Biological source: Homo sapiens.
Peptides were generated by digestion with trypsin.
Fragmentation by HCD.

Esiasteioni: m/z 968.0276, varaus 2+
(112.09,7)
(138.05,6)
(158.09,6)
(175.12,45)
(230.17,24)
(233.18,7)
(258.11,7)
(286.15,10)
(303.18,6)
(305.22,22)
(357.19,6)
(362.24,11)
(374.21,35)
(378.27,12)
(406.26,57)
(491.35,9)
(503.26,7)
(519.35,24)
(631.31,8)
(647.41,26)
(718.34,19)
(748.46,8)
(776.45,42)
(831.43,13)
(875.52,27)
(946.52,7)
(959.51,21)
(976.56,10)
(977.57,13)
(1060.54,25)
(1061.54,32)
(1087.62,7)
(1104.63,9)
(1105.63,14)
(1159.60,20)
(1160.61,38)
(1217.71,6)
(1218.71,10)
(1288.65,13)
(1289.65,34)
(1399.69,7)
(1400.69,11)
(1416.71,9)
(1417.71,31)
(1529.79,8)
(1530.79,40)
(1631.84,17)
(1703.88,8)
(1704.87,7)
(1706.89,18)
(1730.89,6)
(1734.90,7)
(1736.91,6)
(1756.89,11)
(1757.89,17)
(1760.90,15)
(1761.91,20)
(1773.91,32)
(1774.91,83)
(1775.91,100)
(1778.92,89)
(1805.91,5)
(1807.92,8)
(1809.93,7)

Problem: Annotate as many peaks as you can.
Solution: 175.12 = y1 +R, 303.18 = y2 +Q, 374.21 = y3 +A, 503.26 = y4 +E, 631.31 = y5 +Q, 718.34 = y6 +S, 831.43 = y7 +L, 1060.54 = y9 +TQ, 1159.60 = y10 +V, 1288.65 = y11 +E, 1416.71 = y12 +Q, 1529.79 = y13 +L, 406.26 = b1 +[+304.2071]-T, 519.35 = b2 +L, 647.41 = b3 +Q, 776.45 = b4 +E, 875.52 = b5 +V, 976.56 = b6 +T, 1104.63 = b7 +Q, 1217.71 = b8 +L, 158.09 = y1-NH3, 286.15 = y2-NH3, 357.19 = y3-NH3, 1399.69 = y12-NH3, 378.27 = a1, 491.35 = a2, 748.46 = a4, 959.51 = p-NH3++, 112.09 = imm(R-NH3), 305.22 = whole tag, 1061.54 = y9 isotope, 1400.69 = y12-NH3 isotope

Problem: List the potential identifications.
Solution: [+304.2071]-TLQEVTQLSQEAQR
How sure: 99%